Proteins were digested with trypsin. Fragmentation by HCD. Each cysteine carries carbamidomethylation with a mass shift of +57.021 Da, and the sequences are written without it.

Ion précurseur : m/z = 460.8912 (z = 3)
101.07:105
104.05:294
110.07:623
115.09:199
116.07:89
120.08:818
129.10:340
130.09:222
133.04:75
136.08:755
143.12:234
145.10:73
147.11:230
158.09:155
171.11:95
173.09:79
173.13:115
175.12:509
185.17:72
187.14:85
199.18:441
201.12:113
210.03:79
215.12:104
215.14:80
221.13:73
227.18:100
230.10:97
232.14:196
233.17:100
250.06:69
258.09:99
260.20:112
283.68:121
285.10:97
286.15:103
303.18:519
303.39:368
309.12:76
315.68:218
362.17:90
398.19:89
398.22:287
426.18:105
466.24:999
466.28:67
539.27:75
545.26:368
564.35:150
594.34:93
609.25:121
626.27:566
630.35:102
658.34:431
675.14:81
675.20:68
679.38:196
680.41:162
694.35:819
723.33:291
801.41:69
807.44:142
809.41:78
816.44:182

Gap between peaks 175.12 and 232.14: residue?
The distance between the peaks is 57.02, which fits the residue mass of glycine (G), 57.02.

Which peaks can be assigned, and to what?
175.12  y(1) +R
232.14  y(2) +G
303.18  y(3) +A
466.24  y(4) +Y
626.27  y(5) +C
723.33  y(6) +P
362.17  y(6)^2+
398.22  b(3) +FIH
545.26  b(4) +M(ox)
658.34  b(5) +L
158.09  y(1)-NH3
215.12  y(2)-NH3
286.15  y(3)-NH3
609.25  y(5)-NH3
594.34  b(5)-CH4SO
233.17  a(2)
630.35  a(5)
230.10  int(PC-CO)
258.09  int(PC)
285.10  int(HM(ox))
398.19  int(IHM(ox))
104.05  imm. M
110.07  imm. H
120.08  imm. F
133.04  imm. C(cam)
136.08  imm. Y

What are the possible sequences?
FIHM(ox)LPCYAGR, probability 0.99

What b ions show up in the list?
b3, b4 and b5.

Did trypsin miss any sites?
No, none.

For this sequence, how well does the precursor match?
Calculated m/z: 460.8899; error: +2.8 ppm.

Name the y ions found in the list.
y1, y2, y3, y4, y5 and y6.